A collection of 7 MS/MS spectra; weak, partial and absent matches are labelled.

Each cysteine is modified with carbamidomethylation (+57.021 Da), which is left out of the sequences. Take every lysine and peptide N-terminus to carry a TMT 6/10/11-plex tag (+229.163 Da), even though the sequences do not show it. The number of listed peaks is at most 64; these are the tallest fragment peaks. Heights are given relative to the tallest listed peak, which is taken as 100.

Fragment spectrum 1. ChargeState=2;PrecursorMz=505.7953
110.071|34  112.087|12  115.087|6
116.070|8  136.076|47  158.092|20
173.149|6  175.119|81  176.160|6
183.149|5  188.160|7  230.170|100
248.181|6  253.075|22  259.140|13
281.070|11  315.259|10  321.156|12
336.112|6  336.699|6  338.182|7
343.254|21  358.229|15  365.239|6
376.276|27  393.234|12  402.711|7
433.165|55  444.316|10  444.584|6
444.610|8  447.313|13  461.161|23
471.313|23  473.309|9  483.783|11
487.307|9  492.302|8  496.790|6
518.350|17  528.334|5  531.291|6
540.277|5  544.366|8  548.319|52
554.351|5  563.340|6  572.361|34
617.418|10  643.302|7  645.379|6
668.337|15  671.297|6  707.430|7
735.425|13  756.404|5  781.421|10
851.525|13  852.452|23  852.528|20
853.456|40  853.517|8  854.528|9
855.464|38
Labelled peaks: none
Proposed sequence: none found
Neutral mass: 1009.576 Da

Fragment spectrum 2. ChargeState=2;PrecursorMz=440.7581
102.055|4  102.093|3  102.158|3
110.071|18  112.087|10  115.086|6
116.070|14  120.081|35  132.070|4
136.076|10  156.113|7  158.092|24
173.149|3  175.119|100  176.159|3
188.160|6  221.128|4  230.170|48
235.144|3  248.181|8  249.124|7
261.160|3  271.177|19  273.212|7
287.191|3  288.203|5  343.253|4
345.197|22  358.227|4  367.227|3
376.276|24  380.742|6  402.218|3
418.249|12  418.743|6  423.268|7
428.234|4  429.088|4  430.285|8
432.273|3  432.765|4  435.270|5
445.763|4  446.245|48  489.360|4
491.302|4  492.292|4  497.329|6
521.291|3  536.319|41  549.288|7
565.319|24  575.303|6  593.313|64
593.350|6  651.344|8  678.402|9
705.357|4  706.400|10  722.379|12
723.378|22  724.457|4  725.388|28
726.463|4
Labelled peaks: none
Proposed sequence: no peptide assigned
Neutral mass: 879.502 Da

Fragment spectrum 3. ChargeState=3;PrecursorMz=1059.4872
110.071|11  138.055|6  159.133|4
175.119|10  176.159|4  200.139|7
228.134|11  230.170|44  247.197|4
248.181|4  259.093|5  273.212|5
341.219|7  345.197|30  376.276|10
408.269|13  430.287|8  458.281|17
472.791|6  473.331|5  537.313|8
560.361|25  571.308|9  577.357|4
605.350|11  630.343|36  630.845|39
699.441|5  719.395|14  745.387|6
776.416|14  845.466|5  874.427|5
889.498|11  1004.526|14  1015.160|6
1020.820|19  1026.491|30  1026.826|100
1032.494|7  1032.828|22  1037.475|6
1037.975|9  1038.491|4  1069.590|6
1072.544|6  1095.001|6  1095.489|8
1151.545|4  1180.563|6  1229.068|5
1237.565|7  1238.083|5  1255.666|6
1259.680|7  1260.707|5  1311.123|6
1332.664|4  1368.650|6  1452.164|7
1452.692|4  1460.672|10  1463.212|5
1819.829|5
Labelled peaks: none
Proposed sequence: no peptide assigned
Neutral mass: 3175.440 Da

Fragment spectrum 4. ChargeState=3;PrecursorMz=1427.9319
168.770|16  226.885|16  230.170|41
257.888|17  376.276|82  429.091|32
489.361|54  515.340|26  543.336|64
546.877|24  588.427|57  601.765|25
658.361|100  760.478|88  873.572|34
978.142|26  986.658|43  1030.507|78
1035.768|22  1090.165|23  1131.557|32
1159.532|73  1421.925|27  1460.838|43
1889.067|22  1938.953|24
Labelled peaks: none
Proposed sequence: no confident match
Neutral mass: 4280.774 Da

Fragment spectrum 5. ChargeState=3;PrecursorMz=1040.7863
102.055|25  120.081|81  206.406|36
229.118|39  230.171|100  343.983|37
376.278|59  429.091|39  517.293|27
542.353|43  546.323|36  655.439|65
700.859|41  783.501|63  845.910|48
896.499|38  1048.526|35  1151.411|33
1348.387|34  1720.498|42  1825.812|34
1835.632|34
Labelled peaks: none
Proposed sequence: no confident match
Neutral mass: 3119.337 Da

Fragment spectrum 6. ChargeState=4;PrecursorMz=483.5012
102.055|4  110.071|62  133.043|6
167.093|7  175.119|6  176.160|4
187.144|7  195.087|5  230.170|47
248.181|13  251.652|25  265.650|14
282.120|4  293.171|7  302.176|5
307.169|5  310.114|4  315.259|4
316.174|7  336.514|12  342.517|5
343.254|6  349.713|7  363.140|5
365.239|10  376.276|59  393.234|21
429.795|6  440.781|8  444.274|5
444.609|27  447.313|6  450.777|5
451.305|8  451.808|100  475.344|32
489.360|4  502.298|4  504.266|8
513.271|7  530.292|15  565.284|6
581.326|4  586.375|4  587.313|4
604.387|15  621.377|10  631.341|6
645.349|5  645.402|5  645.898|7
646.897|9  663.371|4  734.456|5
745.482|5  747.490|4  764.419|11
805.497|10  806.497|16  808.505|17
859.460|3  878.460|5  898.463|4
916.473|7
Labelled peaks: none
Proposed sequence: no confident match
Neutral mass: 1929.976 Da

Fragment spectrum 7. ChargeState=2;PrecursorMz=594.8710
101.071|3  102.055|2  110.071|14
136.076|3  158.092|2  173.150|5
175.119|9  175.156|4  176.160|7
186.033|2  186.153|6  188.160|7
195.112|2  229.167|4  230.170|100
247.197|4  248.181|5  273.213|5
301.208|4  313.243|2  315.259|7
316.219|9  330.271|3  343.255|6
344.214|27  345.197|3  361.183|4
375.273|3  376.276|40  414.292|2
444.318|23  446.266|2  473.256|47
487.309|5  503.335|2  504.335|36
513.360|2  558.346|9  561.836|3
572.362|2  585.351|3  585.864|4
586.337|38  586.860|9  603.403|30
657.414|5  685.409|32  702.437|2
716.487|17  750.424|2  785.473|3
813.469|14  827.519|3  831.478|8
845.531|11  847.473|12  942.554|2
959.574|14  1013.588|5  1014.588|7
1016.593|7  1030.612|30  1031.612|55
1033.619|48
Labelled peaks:
ion	m/z
immonium Q	101.071
tag ion	230.170
b1	345.197
y1	376.276
b2	473.256
a3	558.346
precursor-H2O^2	585.864
b3	586.337
y4	603.403
y5	716.487
a6	785.473
b6	813.469
y6-NH3	827.519
Proposed sequence: DQLGGLK (speculative)
Neutral mass: 1187.727 Da

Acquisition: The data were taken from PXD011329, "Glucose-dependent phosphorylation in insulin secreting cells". The sample is from Rattus norvegicus. RIPA lysis, TCEP reduction, iodoacetamide alkylation, methanol/chloroform precipitation, trypsin/LysC digestion, TMT10plex labelling and pooling, TiO2 phosphopeptide enrichment; nano RP-LC MS/MS on an LTQ Orbitrap Elite with C18 PepMap columns. Protease for the digest: trypsin. Data acquired on LTQ Orbitrap Elite.